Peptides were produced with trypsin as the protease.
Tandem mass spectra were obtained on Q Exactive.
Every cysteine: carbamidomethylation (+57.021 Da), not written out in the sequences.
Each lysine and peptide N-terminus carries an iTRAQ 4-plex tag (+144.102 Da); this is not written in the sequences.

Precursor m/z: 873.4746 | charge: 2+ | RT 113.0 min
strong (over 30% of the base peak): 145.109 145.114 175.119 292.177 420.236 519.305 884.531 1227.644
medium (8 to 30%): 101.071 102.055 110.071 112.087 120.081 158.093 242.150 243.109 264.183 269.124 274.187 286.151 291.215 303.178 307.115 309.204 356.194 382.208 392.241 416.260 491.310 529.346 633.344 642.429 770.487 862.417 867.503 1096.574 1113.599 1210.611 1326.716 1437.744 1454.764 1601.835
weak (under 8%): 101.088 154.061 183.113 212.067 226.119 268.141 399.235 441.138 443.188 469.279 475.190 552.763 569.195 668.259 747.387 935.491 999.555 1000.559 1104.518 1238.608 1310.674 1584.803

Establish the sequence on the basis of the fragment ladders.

With m/z 873.4746 and charge 2+, the precursor has a neutral mass of 1744.935 Da.

The y series goes from the C-terminus, and its starting value is water plus a proton (19.018):
y1 175.119: +156.101 = R
y2 303.178: +128.059 = Q
y3 416.260: +113.082 = L/I
y4 529.346: +113.086 = L/I
y5 642.429: +113.083 = L/I
y6 770.487: +128.058 = Q
y7 884.531: +114.044 = N
y8 999.555: +115.024 = D
y9 1113.599: +114.044 = N
y10 1227.644: +114.045 = N
y11 1326.716: +99.072 = V
y12 1454.764: +128.048 = Q
Delta (MH+ - last y): 291.18 = F with the terminal +144.10

b series, read from the N-terminus, starting from a proton (1.007):
b1 292.177: +291.170 = F with the terminal +144.10
b2 420.236: +128.059 = Q
b3 519.305: +99.069 = V
b4 633.344: +114.039 = N
b5 747.387: +114.043 = N
b6 862.417: +115.030 = D
b8 1104.518: +242.101 = a gap, perhaps N + Q

The sequence assigned to this spectrum is FQVNNDNQLLLQR, and its computed mass is 1744.934 Da. These steps cannot tell L from I.

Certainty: secure
Ions assigned: 101.071 (imm(Q)), 112.087 (imm(R-NH3)), 120.081 (imm(F)), 145.109 (tag ion), 158.093 (y1-NH3), 175.119 (y1), 242.150 (int(QL)), 243.109 (int(NQ)), 264.183 (a1), 286.151 (y2-NH3), 292.177 (b1), 303.178 (y2), 356.194 (int(NQL)), 392.241 (a2), 399.235 (y3-NH3), 416.260 (y3), 420.236 (b2), 443.188 (int(VNND)), 469.279 (int(NQLL)), 491.310 (a3), 519.305 (b3), 529.346 (y4), 633.344 (b4), 642.429 (y5), 747.387 (b5), 770.487 (y6), 862.417 (b6), 867.503 (y7-NH3), 884.531 (y7), 999.555 (y8), 1000.559 (y8 13C), 1096.574 (y9-NH3), 1104.518 (b8), 1113.599 (y9), 1210.611 (y10-NH3), 1227.644 (y10), 1326.716 (y11), 1437.744 (y12-NH3), 1454.764 (y12)